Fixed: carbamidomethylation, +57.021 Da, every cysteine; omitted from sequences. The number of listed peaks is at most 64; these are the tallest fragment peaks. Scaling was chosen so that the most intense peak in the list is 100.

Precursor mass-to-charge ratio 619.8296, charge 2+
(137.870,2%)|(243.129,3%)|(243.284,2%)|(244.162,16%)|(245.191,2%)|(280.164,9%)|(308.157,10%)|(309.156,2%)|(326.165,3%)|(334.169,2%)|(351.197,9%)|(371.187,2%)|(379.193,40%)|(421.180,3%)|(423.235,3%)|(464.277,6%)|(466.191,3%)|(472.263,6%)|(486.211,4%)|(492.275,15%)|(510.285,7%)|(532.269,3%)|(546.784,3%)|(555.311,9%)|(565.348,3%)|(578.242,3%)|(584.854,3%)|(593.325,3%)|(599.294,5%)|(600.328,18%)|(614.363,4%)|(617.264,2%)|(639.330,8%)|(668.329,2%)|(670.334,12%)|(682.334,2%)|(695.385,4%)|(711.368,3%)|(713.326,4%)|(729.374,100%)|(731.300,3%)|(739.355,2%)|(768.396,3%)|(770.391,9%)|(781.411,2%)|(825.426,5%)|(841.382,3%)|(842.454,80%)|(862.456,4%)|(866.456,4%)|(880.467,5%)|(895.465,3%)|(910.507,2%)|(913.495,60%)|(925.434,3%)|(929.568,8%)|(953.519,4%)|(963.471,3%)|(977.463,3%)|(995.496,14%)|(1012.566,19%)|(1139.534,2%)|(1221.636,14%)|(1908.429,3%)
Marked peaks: 244.162 (y2) | 472.263 (y4) | 600.328 (y5) | 729.374 (y6) | 842.454 (y7) | 913.495 (y8) | 1012.566 (y9) | 555.311 (y10(2+)) | 326.165 (b3) | 510.285 (b5) | 639.330 (b6) | 880.467 (b8) | 995.496 (b9) | 711.368 (y6-H2O) | 825.426 (y7-NH3) | 895.465 (y8-H2O) | 308.157 (b3-H2O) | 379.193 (b4-H2O) | 492.275 (b5-H2O) | 862.456 (b8-H2O) | 371.187 (internal IEQ)
Top candidate: EPVAIEQLDPK, 99%
PTMs: none | Calculated monoisotopic mass: 1237.6554 Da | Intensity explained: 71% | Bond coverage: 9 of 10 | From protein: Mucin-7 (PDIGIT_LOCUS8812, A0A9W4UIQ4) | Position in protein: 746-756 | Protein's organism: Periconia digitata

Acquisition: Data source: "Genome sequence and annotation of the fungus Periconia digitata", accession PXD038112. This one is from Periconia digitata. Sample details: strain: Y3 (CNCM I-4278); material: mycelium. The protease used was trypsin. Acquired on timsTOF Pro.